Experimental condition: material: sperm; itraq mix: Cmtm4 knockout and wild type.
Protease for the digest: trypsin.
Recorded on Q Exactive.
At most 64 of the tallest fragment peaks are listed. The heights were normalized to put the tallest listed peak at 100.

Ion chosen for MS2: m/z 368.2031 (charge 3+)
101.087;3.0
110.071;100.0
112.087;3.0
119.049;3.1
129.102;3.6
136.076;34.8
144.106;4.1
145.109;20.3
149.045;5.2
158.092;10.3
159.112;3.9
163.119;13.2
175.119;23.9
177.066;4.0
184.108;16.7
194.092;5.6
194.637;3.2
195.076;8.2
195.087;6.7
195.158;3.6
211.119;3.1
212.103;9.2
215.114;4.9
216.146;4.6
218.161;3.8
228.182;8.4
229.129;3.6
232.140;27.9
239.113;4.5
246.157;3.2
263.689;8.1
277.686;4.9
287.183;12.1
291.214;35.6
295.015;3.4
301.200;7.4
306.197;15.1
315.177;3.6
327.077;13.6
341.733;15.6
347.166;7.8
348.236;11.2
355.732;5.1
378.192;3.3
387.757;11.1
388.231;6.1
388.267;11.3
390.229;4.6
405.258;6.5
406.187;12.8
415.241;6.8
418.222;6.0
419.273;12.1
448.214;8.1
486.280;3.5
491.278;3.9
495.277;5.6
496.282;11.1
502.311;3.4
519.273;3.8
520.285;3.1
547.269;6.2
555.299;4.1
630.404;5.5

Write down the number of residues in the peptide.
8 residues long.

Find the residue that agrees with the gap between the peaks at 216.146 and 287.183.
They sit 71.037 apart, and that matches alanine (A) (residue mass 71.037).

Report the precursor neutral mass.
1101.587 Da, i.e. (m/z − 1.00728) × 3.

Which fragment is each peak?
| m/z | ion |
|---|---|
| 291.214 | y1 |
| 348.236 | y2 |
| 419.273 | y3 |
| 229.129 | y5^3 |
| 216.146 | b1 |
| 287.183 | b2 |
| 418.222 | b3 |
| 547.269 | b4 |
| 390.229 | a3 |
| 519.273 | a4 |
| 110.071 | imm. H |
| 145.109 | intact tag |

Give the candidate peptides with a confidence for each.
(+144.10)-AAMEHAGK(+144.10) (0.99)